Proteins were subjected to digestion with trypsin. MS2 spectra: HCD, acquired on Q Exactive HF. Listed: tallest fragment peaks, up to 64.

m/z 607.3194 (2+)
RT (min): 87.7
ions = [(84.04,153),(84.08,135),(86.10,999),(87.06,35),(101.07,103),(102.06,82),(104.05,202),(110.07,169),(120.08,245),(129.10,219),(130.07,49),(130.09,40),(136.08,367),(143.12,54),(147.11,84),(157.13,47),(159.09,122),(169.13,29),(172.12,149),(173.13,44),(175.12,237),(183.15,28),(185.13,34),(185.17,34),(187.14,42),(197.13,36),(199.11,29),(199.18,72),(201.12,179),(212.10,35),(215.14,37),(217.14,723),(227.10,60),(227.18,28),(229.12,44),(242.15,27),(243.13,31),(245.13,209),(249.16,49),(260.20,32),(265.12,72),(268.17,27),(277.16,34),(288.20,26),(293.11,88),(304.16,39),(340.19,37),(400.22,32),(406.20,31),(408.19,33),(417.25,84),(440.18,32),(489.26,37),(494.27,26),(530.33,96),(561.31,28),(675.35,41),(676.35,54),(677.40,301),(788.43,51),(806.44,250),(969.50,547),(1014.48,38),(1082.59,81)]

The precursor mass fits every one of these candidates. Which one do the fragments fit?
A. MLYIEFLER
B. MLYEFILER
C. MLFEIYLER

B
Matches among the b and y ions: 8 for A, 10 for B and 6 for C.

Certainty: 99%
Peaks accounted for: {"Imm-E-H2O": 84.04, "Imm-L/I": 86.10, "Imm-E": 102.06, "Imm-M": 104.05, "Imm-F": 120.08, "Imm-Y": 136.08, "y1": 175.12, "IL-CO internal": 199.18, "LE-CO internal": 215.14, "a2": 217.14, "IL internal": 227.18, "LE internal": 243.13, "b2": 245.13, "LY-CO internal": 249.16, "YE-CO internal": 265.12, "LY internal": 277.16, "YE internal": 293.11, "y2": 304.16, "y3-NH3": 400.22, "LYE internal": 406.20, "b3": 408.19, "y3": 417.25, "YEF internal": 440.18, "y4": 530.33, "y5": 677.40, "y6-H2O": 788.43, "y6": 806.44, "y7": 969.50, "y8": 1082.59}